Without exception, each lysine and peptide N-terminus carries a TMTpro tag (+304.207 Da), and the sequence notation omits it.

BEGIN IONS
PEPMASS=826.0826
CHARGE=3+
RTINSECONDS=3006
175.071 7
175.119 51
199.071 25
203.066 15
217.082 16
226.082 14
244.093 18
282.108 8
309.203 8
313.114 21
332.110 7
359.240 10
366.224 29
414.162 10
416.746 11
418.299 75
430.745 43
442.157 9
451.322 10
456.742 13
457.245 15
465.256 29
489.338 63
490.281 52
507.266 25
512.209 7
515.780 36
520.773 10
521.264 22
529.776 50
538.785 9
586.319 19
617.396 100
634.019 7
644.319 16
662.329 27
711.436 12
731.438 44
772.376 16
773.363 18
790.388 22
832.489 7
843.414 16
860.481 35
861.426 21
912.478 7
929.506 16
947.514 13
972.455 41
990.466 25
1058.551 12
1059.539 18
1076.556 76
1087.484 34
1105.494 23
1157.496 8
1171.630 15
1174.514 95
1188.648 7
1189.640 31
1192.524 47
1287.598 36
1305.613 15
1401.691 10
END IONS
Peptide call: no peptide assigned
Measured neutral mass: 2475.226 Da

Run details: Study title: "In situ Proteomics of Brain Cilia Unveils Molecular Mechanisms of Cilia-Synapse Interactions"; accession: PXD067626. The sample under study is from Mus musculus. Experimental condition: extract: streptavidin-enriched biotinylated proteins; fraction: fraction 2. The digest was prepared with trypsin. Fragmentation method: HCD.